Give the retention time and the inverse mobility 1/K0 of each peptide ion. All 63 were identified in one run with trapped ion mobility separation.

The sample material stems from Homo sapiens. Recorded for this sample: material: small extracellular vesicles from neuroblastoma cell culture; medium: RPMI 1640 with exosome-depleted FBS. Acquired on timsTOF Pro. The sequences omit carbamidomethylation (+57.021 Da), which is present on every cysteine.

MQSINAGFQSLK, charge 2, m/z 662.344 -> 1/K0 0.941, RT 29.2 min
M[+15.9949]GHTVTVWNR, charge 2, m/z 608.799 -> 1/K0 0.904, RT 14.4 min
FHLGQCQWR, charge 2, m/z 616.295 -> 1/K0 0.899, RT 22.0 min
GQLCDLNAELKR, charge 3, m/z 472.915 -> 1/K0 0.769, RT 22.4 min
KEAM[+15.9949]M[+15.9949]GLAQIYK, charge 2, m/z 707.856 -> 1/K0 0.981, RT 17.6 min
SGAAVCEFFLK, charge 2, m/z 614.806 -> 1/K0 0.906, RT 37.9 min
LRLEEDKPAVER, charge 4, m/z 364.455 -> 1/K0 0.730, RT 14.5 min
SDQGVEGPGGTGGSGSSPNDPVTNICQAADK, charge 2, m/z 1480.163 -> 1/K0 1.308, RT 28.1 min
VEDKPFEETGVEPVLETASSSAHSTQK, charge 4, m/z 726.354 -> 1/K0 0.977, RT 30.7 min
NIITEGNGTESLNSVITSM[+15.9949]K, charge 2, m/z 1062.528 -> 1/K0 1.220, RT 35.2 min
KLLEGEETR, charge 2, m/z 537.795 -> 1/K0 0.909, RT 10.5 min
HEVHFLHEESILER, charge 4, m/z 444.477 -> 1/K0 0.798, RT 22.9 min
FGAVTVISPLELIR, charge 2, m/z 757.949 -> 1/K0 1.027, RT 54.8 min
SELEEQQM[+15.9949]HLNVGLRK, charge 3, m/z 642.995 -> 1/K0 0.885, RT 19.1 min
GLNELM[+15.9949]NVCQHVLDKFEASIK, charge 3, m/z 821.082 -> 1/K0 1.018, RT 47.6 min
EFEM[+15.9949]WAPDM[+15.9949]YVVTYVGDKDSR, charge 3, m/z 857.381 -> 1/K0 1.039, RT 41.2 min
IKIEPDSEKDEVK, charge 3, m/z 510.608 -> 1/K0 0.820, RT 13.3 min
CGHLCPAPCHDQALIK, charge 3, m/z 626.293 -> 1/K0 0.888, RT 16.0 min
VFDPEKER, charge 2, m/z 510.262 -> 1/K0 0.866, RT 11.7 min
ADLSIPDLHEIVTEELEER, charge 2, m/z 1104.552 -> 1/K0 1.227, RT 51.3 min
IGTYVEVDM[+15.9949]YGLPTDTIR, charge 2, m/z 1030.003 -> 1/K0 1.178, RT 41.5 min
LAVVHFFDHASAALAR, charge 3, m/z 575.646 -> 1/K0 0.889, RT 36.4 min
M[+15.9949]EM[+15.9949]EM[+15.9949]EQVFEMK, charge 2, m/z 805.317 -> 1/K0 1.037, RT 24.8 min
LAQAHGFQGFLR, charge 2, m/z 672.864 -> 1/K0 0.998, RT 27.3 min
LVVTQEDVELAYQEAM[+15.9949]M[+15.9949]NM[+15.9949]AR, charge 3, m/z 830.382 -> 1/K0 1.031, RT 41.4 min
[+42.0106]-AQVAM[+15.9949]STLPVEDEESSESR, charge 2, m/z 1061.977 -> 1/K0 1.154, RT 33.6 min
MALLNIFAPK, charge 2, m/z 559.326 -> 1/K0 0.893, RT 48.5 min
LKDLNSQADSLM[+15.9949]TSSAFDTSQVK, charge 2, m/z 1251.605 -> 1/K0 1.259, RT 28.7 min
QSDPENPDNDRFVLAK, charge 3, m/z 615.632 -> 1/K0 0.882, RT 22.3 min
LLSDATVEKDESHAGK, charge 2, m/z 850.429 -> 1/K0 1.112, RT 13.0 min
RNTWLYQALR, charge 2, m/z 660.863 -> 1/K0 0.962, RT 28.8 min
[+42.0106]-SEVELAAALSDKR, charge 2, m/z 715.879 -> 1/K0 1.037, RT 31.1 min
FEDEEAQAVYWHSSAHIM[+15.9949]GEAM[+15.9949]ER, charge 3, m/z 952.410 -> 1/K0 1.023, RT 27.1 min
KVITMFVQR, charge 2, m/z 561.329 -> 1/K0 0.899, RT 22.1 min
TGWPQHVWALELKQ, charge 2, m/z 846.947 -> 1/K0 1.078, RT 38.6 min
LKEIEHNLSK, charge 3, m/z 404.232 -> 1/K0 0.734, RT 10.1 min
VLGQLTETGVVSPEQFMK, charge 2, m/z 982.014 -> 1/K0 1.171, RT 43.8 min
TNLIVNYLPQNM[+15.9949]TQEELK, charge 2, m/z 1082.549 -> 1/K0 1.192, RT 39.4 min
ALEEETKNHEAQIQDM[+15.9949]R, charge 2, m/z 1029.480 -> 1/K0 1.171, RT 12.7 min
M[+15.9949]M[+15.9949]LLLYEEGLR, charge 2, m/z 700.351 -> 1/K0 0.981, RT 36.7 min
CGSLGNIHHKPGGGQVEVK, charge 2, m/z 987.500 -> 1/K0 1.104, RT 10.4 min
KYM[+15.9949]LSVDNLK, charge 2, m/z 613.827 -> 1/K0 0.938, RT 21.6 min
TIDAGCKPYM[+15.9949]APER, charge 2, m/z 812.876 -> 1/K0 1.064, RT 13.7 min
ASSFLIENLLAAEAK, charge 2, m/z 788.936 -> 1/K0 1.049, RT 51.5 min
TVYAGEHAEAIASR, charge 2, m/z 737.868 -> 1/K0 1.032, RT 14.6 min
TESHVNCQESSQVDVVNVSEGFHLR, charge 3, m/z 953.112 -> 1/K0 1.114, RT 31.4 min
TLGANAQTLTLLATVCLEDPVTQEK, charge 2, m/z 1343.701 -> 1/K0 1.357, RT 54.2 min
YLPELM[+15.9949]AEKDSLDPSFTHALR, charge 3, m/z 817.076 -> 1/K0 0.995, RT 36.9 min
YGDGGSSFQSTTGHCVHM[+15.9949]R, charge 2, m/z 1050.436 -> 1/K0 1.144, RT 11.2 min
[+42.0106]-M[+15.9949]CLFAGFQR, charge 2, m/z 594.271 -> 1/K0 0.899, RT 41.6 min
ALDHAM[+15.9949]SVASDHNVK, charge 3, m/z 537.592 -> 1/K0 0.853, RT 10.0 min
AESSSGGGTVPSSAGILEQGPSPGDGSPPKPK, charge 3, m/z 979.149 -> 1/K0 1.142, RT 25.8 min
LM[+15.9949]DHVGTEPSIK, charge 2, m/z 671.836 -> 1/K0 0.952, RT 15.1 min
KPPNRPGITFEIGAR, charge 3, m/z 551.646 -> 1/K0 0.800, RT 22.4 min
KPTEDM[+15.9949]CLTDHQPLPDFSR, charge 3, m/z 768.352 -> 1/K0 0.883, RT 25.4 min
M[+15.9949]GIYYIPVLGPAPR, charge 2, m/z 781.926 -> 1/K0 1.036, RT 45.3 min
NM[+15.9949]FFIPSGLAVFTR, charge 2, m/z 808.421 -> 1/K0 1.034, RT 52.7 min
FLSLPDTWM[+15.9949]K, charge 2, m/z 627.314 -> 1/K0 0.902, RT 40.4 min
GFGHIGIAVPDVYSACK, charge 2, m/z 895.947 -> 1/K0 1.110, RT 37.1 min
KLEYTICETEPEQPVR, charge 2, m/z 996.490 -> 1/K0 1.136, RT 24.7 min
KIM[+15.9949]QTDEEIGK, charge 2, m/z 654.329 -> 1/K0 0.981, RT 10.1 min
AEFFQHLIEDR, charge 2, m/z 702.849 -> 1/K0 0.983, RT 34.7 min
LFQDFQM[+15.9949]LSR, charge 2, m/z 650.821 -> 1/K0 0.936, RT 33.6 min